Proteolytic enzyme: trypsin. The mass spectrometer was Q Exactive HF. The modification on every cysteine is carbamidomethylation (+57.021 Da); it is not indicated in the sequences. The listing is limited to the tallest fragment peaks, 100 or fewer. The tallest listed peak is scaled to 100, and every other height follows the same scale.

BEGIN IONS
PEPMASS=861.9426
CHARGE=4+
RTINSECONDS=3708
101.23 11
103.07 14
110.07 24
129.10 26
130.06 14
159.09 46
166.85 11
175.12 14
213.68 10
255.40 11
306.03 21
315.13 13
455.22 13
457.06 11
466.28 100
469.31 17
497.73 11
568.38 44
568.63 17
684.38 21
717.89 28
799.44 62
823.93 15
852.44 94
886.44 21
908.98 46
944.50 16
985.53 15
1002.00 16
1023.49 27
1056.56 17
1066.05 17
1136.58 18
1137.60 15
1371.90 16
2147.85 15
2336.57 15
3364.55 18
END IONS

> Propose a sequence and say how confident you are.
* KGAVLVCAWAEEGADALGPDGKLLHSDAFPPPR: 0.99

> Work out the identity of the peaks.
mz,ion
110.07,imm(H)
159.09,imm(W)
175.12,y1+
315.13,internal GADA
466.28,y4+
469.31,b5+
568.38,b6+
568.63,y16+++
684.38,y6+
717.89,y13++
799.44,b8+
823.93,y15++
852.44,y16++
886.44,y8+
908.98,y17++
944.50,y18++
985.53,b9+
1002.00,y19++
1023.49,y9+
1056.56,b10+
1066.05,y21++
1136.58,y10+

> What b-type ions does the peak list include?
b5, b6, b8, b9 and b10.

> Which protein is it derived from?
Ketohexokinase (KHK, P50053), residues 217 to 249.